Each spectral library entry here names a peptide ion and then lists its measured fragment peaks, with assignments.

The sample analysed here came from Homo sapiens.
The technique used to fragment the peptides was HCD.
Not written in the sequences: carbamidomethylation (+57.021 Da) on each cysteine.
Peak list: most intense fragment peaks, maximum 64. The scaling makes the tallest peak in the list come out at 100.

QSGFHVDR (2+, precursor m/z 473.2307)
mz: 110.072, i: 12, assignment: Imm-H
mz: 112.087, i: 1, assignment: Imm-R-NH3
mz: 120.081, i: 14, assignment: Imm-F
mz: 126.055, i: 2
mz: 129.066, i: 1
mz: 129.102, i: 3
mz: 158.092, i: 2, assignment: y1-NH3
mz: 170.092, i: 6
mz: 171.076, i: 4
mz: 175.119, i: 29, assignment: y1
mz: 177.102, i: 3
mz: 181.060, i: 2
mz: 188.103, i: 3, assignment: a2
mz: 198.087, i: 8, assignment: b2-H2O
mz: 199.071, i: 3, assignment: b2-NH3
mz: 209.140, i: 1, assignment: HV-CO internal
mz: 216.098, i: 4, assignment: b2
mz: 237.134, i: 2, assignment: HV internal
mz: 245.076, i: 1
mz: 255.108, i: 2, assignment: b3-H2O
mz: 263.640, i: 24, assignment: y4(2+)
mz: 273.119, i: 3, assignment: b3
mz: 285.133, i: 1, assignment: FH internal
mz: 290.145, i: 15, assignment: y2
mz: 337.173, i: 4, assignment: y5(2+)
mz: 342.155, i: 2, assignment: GFH internal
mz: 348.166, i: 1
mz: 352.159, i: 1, assignment: HVD internal
mz: 365.685, i: 6, assignment: y6(2+)
mz: 374.182, i: 3
mz: 375.164, i: 3
mz: 389.214, i: 28, assignment: y3
mz: 400.196, i: 1, assignment: y7-H2O(2+)
mz: 402.174, i: 2, assignment: b4-H2O
mz: 409.201, i: 7, assignment: y7(2+)
mz: 441.224, i: 1, assignment: GFHV internal
mz: 446.214, i: 2
mz: 446.709, i: 3
mz: 455.221, i: 8
mz: 455.714, i: 12
mz: 464.225, i: 64, assignment: parent-H2O(2+)
mz: 464.719, i: 100, assignment: parent-NH3(2+)
mz: 509.248, i: 2, assignment: y4-NH3
mz: 511.240, i: 1
mz: 512.225, i: 10
mz: 526.273, i: 29, assignment: y4
mz: 539.234, i: 3, assignment: b5-H2O
mz: 540.220, i: 11, assignment: b5-NH3
mz: 557.249, i: 1, assignment: b5
mz: 598.397, i: 1
mz: 611.294, i: 2
mz: 638.305, i: 1, assignment: b6-H2O
mz: 639.291, i: 3, assignment: b6-NH3
mz: 673.340, i: 6, assignment: y5
mz: 685.425, i: 1
mz: 686.382, i: 1
mz: 730.362, i: 23, assignment: y6
mz: 753.331, i: 6, assignment: b7-H2O
mz: 754.320, i: 7, assignment: b7-NH3
mz: 771.346, i: 1, assignment: b7
mz: 772.328, i: 1
mz: 799.380, i: 2, assignment: y7-H2O
mz: 817.394, i: 11, assignment: y7
mz: 834.417, i: 2
Match probability: 99%

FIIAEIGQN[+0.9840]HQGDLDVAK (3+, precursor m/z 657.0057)
mz: 101.071, i: 5, assignment: Imm-Q
mz: 102.055, i: 6, assignment: Imm-E
mz: 110.071, i: 10, assignment: Imm-H
mz: 120.081, i: 80, assignment: Imm-F
mz: 129.102, i: 17, assignment: y1-H2O
mz: 130.086, i: 6, assignment: y1-NH3
mz: 136.076, i: 56
mz: 137.116, i: 8
mz: 143.118, i: 6
mz: 147.113, i: 19, assignment: y1
mz: 155.127, i: 5
mz: 157.133, i: 13, assignment: IA-CO internal
mz: 159.091, i: 10
mz: 173.129, i: 6
mz: 185.128, i: 22, assignment: IA internal
mz: 186.087, i: 6, assignment: GQ internal
mz: 187.144, i: 5
mz: 199.180, i: 6
mz: 200.140, i: 7, assignment: y2-H2O
mz: 201.087, i: 6, assignment: AE internal
mz: 201.124, i: 6, assignment: y2-NH3
mz: 215.139, i: 7
mz: 218.150, i: 15, assignment: y2
mz: 233.165, i: 100, assignment: a2
mz: 249.159, i: 22
mz: 255.150, i: 7
mz: 258.107, i: 6
mz: 261.159, i: 52, assignment: b2
mz: 272.176, i: 16
mz: 277.154, i: 18
mz: 283.144, i: 16
mz: 311.138, i: 7
mz: 314.171, i: 17, assignment: IAE internal
mz: 317.218, i: 6, assignment: y3
mz: 374.244, i: 8, assignment: b3
mz: 641.320, i: 23
mz: 641.808, i: 32, assignment: y12(2+)
mz: 698.344, i: 21, assignment: y13(2+)
mz: 714.321, i: 5
mz: 717.373, i: 6, assignment: y7
mz: 738.343, i: 6
mz: 753.862, i: 9, assignment: y14-H2O(2+)
mz: 755.897, i: 6
mz: 756.380, i: 6
mz: 762.867, i: 16, assignment: y14(2+)
mz: 785.354, i: 7
mz: 789.381, i: 13, assignment: y15-H2O(2+)
mz: 791.413, i: 10
mz: 798.387, i: 30, assignment: y15(2+)
mz: 836.411, i: 5
mz: 845.441, i: 8, assignment: y8
mz: 845.915, i: 7, assignment: y16-H2O(2+)
mz: 846.426, i: 11, assignment: y16-NH3(2+)
mz: 847.959, i: 11
mz: 848.457, i: 12
mz: 854.928, i: 33, assignment: y16(2+)
mz: 864.405, i: 9
mz: 902.458, i: 5, assignment: y17-H2O(2+)
mz: 982.488, i: 8, assignment: y9
mz: 1003.513, i: 10
mz: 1097.516, i: 11, assignment: y10
mz: 1110.614, i: 5
mz: 1281.640, i: 7
mz: 1282.612, i: 14, assignment: y12
Match probability: 90%
Not ruled out: FIIAEIGQ[+0.9840]NHQGDLDVAK [5%]

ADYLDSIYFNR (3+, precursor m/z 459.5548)
mz: 115.087, i: 2
mz: 119.050, i: 5
mz: 120.081, i: 17, assignment: Imm-F
mz: 136.076, i: 86, assignment: Imm-Y
mz: 141.066, i: 8
mz: 158.092, i: 2, assignment: y1-NH3
mz: 159.077, i: 6, assignment: a2
mz: 173.129, i: 4
mz: 175.119, i: 15, assignment: y1
mz: 187.072, i: 6, assignment: b2
mz: 203.066, i: 3, assignment: DS internal
mz: 207.113, i: 6
mz: 229.119, i: 2, assignment: LD internal
mz: 235.108, i: 3
mz: 244.166, i: 5
mz: 249.123, i: 2
mz: 249.160, i: 11, assignment: YL-CO internal
mz: 251.103, i: 10, assignment: DY-CO internal
mz: 255.109, i: 3
mz: 262.119, i: 2, assignment: FN internal
mz: 272.135, i: 12, assignment: y2-NH3
mz: 274.104, i: 3
mz: 277.119, i: 4
mz: 277.154, i: 6, assignment: YL internal
mz: 279.098, i: 6, assignment: DY internal
mz: 283.144, i: 8, assignment: YF-CO internal
mz: 289.162, i: 15, assignment: y2
mz: 298.140, i: 4, assignment: LDS-H2O internal
mz: 300.152, i: 4, assignment: y4(2+)
mz: 311.139, i: 3, assignment: YF internal
mz: 316.151, i: 4, assignment: LDS internal
mz: 350.135, i: 14, assignment: b3
mz: 364.147, i: 3
mz: 371.123, i: 3
mz: 389.132, i: 4
mz: 392.184, i: 8, assignment: DYL internal
mz: 401.194, i: 2
mz: 402.177, i: 3
mz: 417.214, i: 2
mz: 418.201, i: 2
mz: 419.155, i: 2
mz: 419.204, i: 5, assignment: y3-NH3
mz: 435.224, i: 2, assignment: a4
mz: 436.231, i: 59, assignment: y3
mz: 461.202, i: 3
mz: 463.218, i: 4, assignment: b4
mz: 479.217, i: 2, assignment: YLDS internal
mz: 481.745, i: 3
mz: 484.204, i: 2
mz: 532.240, i: 3
mz: 552.195, i: 3
mz: 561.308, i: 3
mz: 578.248, i: 3, assignment: b5
mz: 582.268, i: 6, assignment: y4-NH3
mz: 599.294, i: 100, assignment: y4
mz: 647.264, i: 4, assignment: b6-H2O
mz: 657.388, i: 3
mz: 665.280, i: 4, assignment: b6
mz: 674.389, i: 3
mz: 712.379, i: 4, assignment: y5
mz: 799.410, i: 7, assignment: y6
mz: 804.462, i: 4
mz: 914.439, i: 8, assignment: y7
mz: 917.544, i: 3
Match probability: 99%

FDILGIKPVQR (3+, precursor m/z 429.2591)
mz: 120.081, i: 100, assignment: Imm-F
mz: 129.102, i: 36
mz: 130.066, i: 1
mz: 133.086, i: 2
mz: 136.076, i: 9
mz: 143.118, i: 2
mz: 149.046, i: 1
mz: 167.055, i: 2
mz: 169.134, i: 3
mz: 175.119, i: 8, assignment: y1
mz: 191.118, i: 2
mz: 199.181, i: 7, assignment: IL-CO internal
mz: 201.124, i: 11, assignment: DI-CO internal
mz: 208.953, i: 6
mz: 217.098, i: 11
mz: 227.176, i: 3, assignment: IL internal
mz: 228.924, i: 1
mz: 229.119, i: 8, assignment: DI internal
mz: 235.108, i: 24, assignment: a2
mz: 242.187, i: 1, assignment: IK internal
mz: 250.153, i: 9, assignment: y4(2+)
mz: 263.103, i: 29, assignment: b2
mz: 284.196, i: 3, assignment: ILG internal
mz: 296.072, i: 1
mz: 298.177, i: 2
mz: 314.201, i: 6, assignment: y5(2+)
mz: 316.202, i: 3
mz: 318.923, i: 2
mz: 334.675, i: 2
mz: 344.197, i: 3
mz: 359.028, i: 34
mz: 359.069, i: 2
mz: 369.284, i: 3
mz: 376.186, i: 10, assignment: b3
mz: 394.514, i: 2
mz: 396.399, i: 3
mz: 396.447, i: 3
mz: 399.256, i: 33, assignment: y7(2+)
mz: 446.242, i: 2
mz: 449.179, i: 2
mz: 455.795, i: 41, assignment: y8(2+)
mz: 499.299, i: 50, assignment: y4
mz: 512.338, i: 28, assignment: y9(2+)
mz: 512.838, i: 29, assignment: y9(2+) isotope
mz: 539.261, i: 2
mz: 541.238, i: 2
mz: 561.344, i: 2
mz: 569.765, i: 3
mz: 569.852, i: 61, assignment: y10(2+)
mz: 590.265, i: 2
mz: 627.398, i: 14, assignment: y5
mz: 797.495, i: 15, assignment: y7
mz: 838.384, i: 2
mz: 910.586, i: 3, assignment: y8
mz: 1077.002, i: 2
Match probability: 99%

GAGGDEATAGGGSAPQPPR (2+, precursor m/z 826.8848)
mz: 129.103, i: 4
mz: 175.120, i: 4, assignment: y1
mz: 226.119, i: 4, assignment: PQ internal
mz: 230.077, i: 6, assignment: GGD internal
mz: 231.116, i: 3
mz: 245.076, i: 4, assignment: DE internal
mz: 272.172, i: 4, assignment: y2
mz: 301.114, i: 5, assignment: AGGD internal
mz: 312.131, i: 6
mz: 316.114, i: 3, assignment: DEA internal
mz: 340.125, i: 10, assignment: b5-H2O
mz: 352.198, i: 4, assignment: y3-NH3
mz: 355.161, i: 3
mz: 358.135, i: 10, assignment: b5
mz: 359.118, i: 3, assignment: GGDE internal
mz: 369.224, i: 47, assignment: y3
mz: 371.119, i: 4
mz: 384.153, i: 4
mz: 411.164, i: 4
mz: 412.145, i: 3
mz: 430.158, i: 4
mz: 441.175, i: 3
mz: 456.171, i: 4
mz: 469.166, i: 9, assignment: b6-H2O
mz: 487.178, i: 6, assignment: b6
mz: 513.192, i: 7
mz: 522.195, i: 3
mz: 530.221, i: 4, assignment: a7
mz: 540.205, i: 8, assignment: b7-H2O
mz: 558.215, i: 9, assignment: b7
mz: 570.217, i: 3
mz: 584.228, i: 5
mz: 594.336, i: 39, assignment: y5
mz: 623.236, i: 5
mz: 641.253, i: 13, assignment: b8-H2O
mz: 659.262, i: 9, assignment: b8
mz: 665.372, i: 10, assignment: y6
mz: 694.276, i: 5
mz: 712.287, i: 13, assignment: b9-H2O
mz: 730.296, i: 6, assignment: b9
mz: 752.408, i: 9, assignment: y7
mz: 769.312, i: 3, assignment: b10-H2O
mz: 773.840, i: 11
mz: 774.339, i: 13
mz: 777.377, i: 5
mz: 780.448, i: 4
mz: 809.429, i: 16, assignment: y8
mz: 817.876, i: 6, assignment: parent-H2O(2+)
mz: 844.405, i: 5
mz: 866.447, i: 28, assignment: y9
mz: 902.435, i: 3
mz: 906.442, i: 3, assignment: y10-NH3
mz: 920.470, i: 13
mz: 923.469, i: 100, assignment: y10
mz: 961.425, i: 4
mz: 994.506, i: 68, assignment: y11
mz: 1041.422, i: 6, assignment: b14-H2O
mz: 1059.439, i: 3, assignment: b14
mz: 1095.555, i: 62, assignment: y12
mz: 1166.589, i: 28, assignment: y13
mz: 1266.546, i: 3, assignment: b16-H2O
mz: 1284.535, i: 3, assignment: b16
mz: 1295.643, i: 9, assignment: y14
mz: 1296.628, i: 5
Match probability: 99%